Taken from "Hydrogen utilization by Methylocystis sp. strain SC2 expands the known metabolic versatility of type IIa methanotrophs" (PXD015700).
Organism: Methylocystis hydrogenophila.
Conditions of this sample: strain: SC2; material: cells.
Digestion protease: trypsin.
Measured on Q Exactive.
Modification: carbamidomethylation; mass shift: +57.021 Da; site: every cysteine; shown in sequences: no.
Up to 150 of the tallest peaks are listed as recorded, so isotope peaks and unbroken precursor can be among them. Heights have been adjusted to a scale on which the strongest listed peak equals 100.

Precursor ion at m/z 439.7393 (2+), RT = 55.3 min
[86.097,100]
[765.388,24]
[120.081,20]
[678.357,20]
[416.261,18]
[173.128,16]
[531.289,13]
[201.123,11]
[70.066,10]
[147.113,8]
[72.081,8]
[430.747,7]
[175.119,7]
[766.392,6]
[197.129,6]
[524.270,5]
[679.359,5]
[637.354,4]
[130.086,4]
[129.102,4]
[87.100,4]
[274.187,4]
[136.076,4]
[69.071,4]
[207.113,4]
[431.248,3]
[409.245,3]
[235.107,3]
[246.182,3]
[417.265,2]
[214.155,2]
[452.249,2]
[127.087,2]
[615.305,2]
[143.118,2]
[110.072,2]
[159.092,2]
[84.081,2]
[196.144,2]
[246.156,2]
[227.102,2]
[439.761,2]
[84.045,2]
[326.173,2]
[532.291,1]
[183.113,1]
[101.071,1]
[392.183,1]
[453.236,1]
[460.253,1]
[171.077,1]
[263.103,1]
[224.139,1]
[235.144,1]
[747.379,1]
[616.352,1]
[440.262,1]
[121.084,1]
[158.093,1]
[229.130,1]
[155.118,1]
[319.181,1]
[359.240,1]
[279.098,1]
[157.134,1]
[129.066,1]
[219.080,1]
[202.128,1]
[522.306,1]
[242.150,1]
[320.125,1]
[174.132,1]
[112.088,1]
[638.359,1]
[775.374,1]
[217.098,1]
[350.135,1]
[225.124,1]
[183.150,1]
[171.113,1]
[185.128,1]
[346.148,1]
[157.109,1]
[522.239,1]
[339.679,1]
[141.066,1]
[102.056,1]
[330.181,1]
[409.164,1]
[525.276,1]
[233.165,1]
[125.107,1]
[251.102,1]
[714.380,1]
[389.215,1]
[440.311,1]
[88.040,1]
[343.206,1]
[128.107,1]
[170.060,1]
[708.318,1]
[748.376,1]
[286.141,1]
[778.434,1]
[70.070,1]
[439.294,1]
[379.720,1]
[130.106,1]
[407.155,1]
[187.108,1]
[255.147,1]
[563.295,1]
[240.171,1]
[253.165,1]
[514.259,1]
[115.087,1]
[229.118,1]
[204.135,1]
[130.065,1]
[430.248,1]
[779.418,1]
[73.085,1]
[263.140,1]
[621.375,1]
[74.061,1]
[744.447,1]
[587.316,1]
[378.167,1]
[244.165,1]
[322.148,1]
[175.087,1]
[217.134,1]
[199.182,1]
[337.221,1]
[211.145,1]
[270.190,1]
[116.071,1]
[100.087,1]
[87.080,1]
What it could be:
1. ISFDGIAR (confidence 0.99)
Mods: none | Error: -2.0 ppm | Backbone bonds with an ion: 7 of 7 | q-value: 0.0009 | From protein: 1-deoxy-D-xylulose 5-phosphate reductoisomerase (dxr, A0ABX6EGV2) | Measured neutral mass: 877.464 Da | Order taken from the database: none
Assigned peaks: 175.119 y1+; 246.156 y2+; 359.240 y3+; 416.261 y4+; 531.289 y5+; 678.357 y6+; 339.679 y6++; 765.388 y7+; 201.123 b2+; 157.109 y1-H2O+; 158.093 y1-NH3+; 229.130 y2-NH3+; 514.259 y5-NH3+; 747.379 y7-H2O+; 183.113 b2-H2O+; 330.181 b3-H2O+; 173.128 a2+; 143.118 int GI-CO; 157.134 int IA-CO; 171.113 int GI; 185.128 int IA; 207.113 int SF-CO; 217.098 int SF-H2O; 235.107 int SF; 242.150 int GIA; 263.103 int FD; 286.141 int DGI; 320.125 int FDG; 350.135 int SFD; 407.155 int SFDG; 86.097 imm L/I; 88.040 imm D; 112.088 imm R-NH3; 120.081 imm F; 87.100 imm L/I iso1; 121.084 imm F iso1; 174.132 a2+ iso1; 202.128 b2+ iso1; 417.265 y4+ iso1; 532.291 y5+ iso1; 679.359 y6+ iso1; 766.392 y7+ iso1